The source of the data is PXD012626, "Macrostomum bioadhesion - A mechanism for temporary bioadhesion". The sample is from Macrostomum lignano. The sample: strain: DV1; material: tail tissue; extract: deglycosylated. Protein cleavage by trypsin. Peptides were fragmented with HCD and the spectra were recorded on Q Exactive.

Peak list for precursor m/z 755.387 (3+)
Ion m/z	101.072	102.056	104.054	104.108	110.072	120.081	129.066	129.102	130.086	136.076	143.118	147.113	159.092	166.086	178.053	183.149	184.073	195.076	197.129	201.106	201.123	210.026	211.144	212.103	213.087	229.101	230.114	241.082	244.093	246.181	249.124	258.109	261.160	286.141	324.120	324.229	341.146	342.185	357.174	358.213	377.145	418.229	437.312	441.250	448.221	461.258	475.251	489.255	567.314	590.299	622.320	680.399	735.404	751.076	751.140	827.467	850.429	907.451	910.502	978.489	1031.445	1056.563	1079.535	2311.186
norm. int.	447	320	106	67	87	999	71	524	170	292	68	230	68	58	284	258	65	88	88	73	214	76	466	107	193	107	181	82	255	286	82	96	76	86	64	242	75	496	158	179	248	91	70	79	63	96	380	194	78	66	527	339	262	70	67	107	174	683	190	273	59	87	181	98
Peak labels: {"147.113": "y1 +K", "246.181": "y2 +V", "418.229": "y4 +GD", "475.251": "y5 +G", "622.320": "y6 +F", "735.404": "y7 +I", "850.429": "y8 +D", "907.451": "y9 +G", "978.489": "y10 +A", "1079.535": "y11 +T", "211.144": "b2 +LP", "324.229": "b3 +L", "437.312": "b4 +I", "680.399": "b6 +NE", "827.467": "b7 +F", "1056.563": "b9 +TQ", "129.102": "y1-18", "130.086": "y1-17", "201.106": "y4-17(2+)", "910.502": "b8-18", "183.149": "a2", "129.066": "int AG", "212.103": "int TQ-18", "230.114": "int TQ", "244.093": "int NE", "249.124": "int FT", "258.109": "int QE", "261.160": "int IF", "286.141": "int GDI", "357.174": "int INE", "377.145": "int FGGD", "567.314": "int PLINE", "101.072": "imm(Q)", "102.056": "imm(E)", "120.081": "imm(F)"}
Potential peptides:
* LPLINEFTQETAGDIFGGDVK (99%)
Elemental formula: C102H158N24O34 | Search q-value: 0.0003 | Residues whose order the peaks leave open: L1-P2, N5-E6, T8-Q9, G18-D19